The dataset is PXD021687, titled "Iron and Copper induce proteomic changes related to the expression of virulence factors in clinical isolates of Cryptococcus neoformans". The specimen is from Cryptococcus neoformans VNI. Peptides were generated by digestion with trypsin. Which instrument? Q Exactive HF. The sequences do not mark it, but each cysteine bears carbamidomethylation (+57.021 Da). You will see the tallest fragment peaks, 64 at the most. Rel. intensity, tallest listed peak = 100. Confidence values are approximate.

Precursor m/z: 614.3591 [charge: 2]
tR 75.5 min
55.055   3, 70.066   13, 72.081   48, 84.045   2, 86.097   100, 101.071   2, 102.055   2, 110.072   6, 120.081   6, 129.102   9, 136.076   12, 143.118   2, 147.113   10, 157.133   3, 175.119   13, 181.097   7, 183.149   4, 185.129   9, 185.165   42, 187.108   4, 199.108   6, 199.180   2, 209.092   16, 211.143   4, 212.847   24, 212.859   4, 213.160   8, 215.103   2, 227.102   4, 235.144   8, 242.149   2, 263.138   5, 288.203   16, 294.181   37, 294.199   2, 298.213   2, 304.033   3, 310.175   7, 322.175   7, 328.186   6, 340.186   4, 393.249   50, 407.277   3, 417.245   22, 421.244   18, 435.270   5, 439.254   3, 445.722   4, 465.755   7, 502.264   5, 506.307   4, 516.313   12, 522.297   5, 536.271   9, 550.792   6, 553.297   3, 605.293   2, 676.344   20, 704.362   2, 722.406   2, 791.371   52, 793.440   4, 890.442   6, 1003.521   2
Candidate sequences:
- ALLHALEAVYK, probability 99%
Molecular formula: C58H94N14O15
Explained intensity: 34%
Backbone bonds with an ion: 6 of 10
Species: Cryptococcus neoformans
Neutral mass: 1226.704 Da
Stretches of unproven order: A1-L2, L6-V9
Peak annotations:
147.113	y1
310.175	y2
722.406	y6
793.440	y7
465.755	y8^2+
522.297	y9^2+
185.129	b2
298.213	b3
435.270	b4
506.307	b5
129.102	y1-H2O
157.133	a2
407.277	a4
72.081	Imm-V
84.045	Imm-E-H2O
86.097	Imm-L/I
102.055	Imm-E
110.072	Imm-H
136.076	Imm-Y
Probably co-isolated: EPLVDCVELR (2+, m/z 615.31): y1 175.119, b2 227.102, y2 288.203, b3 340.186, y3 417.245, b4 439.254, y4 516.313, y5 676.344, y6 791.371, y7 890.442, y8 1003.521